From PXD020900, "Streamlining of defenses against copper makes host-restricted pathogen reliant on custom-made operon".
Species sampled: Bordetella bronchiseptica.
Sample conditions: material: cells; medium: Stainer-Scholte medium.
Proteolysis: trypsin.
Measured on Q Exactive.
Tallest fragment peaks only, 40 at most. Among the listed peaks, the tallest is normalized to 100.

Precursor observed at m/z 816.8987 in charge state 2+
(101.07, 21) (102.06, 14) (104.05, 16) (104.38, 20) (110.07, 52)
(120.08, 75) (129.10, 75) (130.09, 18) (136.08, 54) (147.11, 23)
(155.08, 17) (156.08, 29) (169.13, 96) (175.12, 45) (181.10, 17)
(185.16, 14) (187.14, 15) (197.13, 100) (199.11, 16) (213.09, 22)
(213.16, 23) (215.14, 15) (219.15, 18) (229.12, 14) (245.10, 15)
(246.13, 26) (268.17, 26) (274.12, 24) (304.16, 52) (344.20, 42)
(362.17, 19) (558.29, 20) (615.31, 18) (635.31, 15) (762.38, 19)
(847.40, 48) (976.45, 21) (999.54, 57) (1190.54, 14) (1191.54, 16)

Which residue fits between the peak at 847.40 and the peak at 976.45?
With a residue mass of 129.04, glutamate (E) matches the gap of 129.05.

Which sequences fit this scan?
PVFVDVEPDTC(+57.02)NIK 99%

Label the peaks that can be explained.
{"y1": 147.11, "y5": 635.31, "y7": 847.40, "y8": 976.45, "y10": 1190.54, "b2": 197.13, "b3": 344.20, "b5": 558.29, "y1-H2O": 129.10, "y1-NH3": 130.09, "a2": 169.13, "internal FVD": 362.17, "immonium E": 102.06, "immonium F": 120.08, "y10 isotope": 1191.54}

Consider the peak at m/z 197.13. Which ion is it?
m/z 197.13 is identified as b2, representing the first 2 residues (PV), charge 1+.

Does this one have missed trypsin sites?
No site was missed.

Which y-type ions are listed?
y1, y5, y7, y8 and y10.

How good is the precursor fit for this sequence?
The expected m/z is 816.9005, making the error -2.2 ppm.